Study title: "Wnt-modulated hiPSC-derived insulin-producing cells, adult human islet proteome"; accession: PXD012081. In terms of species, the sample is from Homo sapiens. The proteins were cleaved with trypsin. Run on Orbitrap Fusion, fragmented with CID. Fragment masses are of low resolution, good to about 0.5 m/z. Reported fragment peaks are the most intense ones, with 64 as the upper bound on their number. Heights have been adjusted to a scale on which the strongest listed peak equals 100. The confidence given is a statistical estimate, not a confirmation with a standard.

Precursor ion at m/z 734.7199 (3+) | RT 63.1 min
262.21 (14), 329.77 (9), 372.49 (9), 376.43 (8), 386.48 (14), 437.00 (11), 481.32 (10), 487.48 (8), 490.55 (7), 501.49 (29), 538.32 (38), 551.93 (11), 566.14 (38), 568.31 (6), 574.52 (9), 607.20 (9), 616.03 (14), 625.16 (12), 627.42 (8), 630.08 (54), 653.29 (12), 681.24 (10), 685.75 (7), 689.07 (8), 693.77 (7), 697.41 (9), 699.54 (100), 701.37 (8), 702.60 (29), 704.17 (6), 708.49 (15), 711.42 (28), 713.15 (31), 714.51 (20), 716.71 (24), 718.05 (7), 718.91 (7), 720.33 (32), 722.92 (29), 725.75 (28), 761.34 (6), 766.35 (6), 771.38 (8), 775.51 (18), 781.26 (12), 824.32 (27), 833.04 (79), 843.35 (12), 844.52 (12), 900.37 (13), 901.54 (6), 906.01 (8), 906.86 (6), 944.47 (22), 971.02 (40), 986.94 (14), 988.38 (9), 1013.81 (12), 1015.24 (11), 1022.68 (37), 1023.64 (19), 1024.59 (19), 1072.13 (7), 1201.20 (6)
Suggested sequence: [TMT6plex]-K[TMT6plex]ALTEEQYQDFESR
P(correct): 0.99
Close rivals: -
Elemental formula: C91[13C]8H154N22[15N]2O32
Calculated mass: 2201.1370 Da
Mass error: +0.4 ppm
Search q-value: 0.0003
Source protein: Probable phospholipid-transporting ATPase IIB (ATP9B, O43861)
Location: 693-706
Taxon: Homo sapiens
Observed mass: 2201.138 Da
Order taken from the database: K1-A2, F11-E12, S13-R14
Peak labels:
262.21 y(2)+
329.77 b(2)++
386.48 b(3)++
437.00 b(4)++
501.49 b(5)++
538.32 y(4)+
566.14 b(6)++
630.08 b(7)++
653.29 y(5)+
702.60 b(8)-H2O++
711.42 b(8)++
716.71 y(11)++
771.38 b(3)+
775.51 b(9)++
781.26 y(6)+
833.04 b(10)++
944.47 y(7)+
971.02 b(12)++